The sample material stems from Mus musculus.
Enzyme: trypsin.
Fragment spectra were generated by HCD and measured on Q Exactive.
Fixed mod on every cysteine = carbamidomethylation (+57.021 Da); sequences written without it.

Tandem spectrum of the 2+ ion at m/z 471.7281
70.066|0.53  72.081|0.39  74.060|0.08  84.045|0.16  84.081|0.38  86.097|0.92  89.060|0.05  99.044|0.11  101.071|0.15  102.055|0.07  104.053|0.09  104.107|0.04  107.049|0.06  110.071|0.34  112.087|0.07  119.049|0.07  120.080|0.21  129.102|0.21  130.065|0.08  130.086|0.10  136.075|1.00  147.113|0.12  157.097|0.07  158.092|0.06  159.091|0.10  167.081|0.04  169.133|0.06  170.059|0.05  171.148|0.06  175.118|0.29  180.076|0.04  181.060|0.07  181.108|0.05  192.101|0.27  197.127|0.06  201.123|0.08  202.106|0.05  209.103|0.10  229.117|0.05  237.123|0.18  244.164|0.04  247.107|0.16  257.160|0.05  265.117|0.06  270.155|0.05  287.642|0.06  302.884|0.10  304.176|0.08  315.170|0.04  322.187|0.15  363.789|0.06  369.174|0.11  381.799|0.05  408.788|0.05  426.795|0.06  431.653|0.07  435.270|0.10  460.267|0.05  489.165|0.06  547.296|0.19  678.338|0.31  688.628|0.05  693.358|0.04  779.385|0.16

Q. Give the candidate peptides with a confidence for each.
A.
  YTMSWVR (99%)

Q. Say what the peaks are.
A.
m/z 175.118: y1
m/z 460.267: y3
m/z 547.296: y4
m/z 678.338: y5
m/z 779.385: y6
m/z 265.117: b2
m/z 158.092: y1-17
m/z 257.160: y2-17
m/z 247.107: b2-18
m/z 237.123: a2
m/z 72.081: immonium V
m/z 74.060: immonium T
m/z 104.053: immonium M
m/z 112.087: immonium R-17
m/z 136.075: immonium Y
m/z 159.091: immonium W

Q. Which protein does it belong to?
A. Ig heavy chain V region 5-84 (P18525), residues 51 to 57 (shared; other genes: 5).

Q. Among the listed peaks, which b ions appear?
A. b2.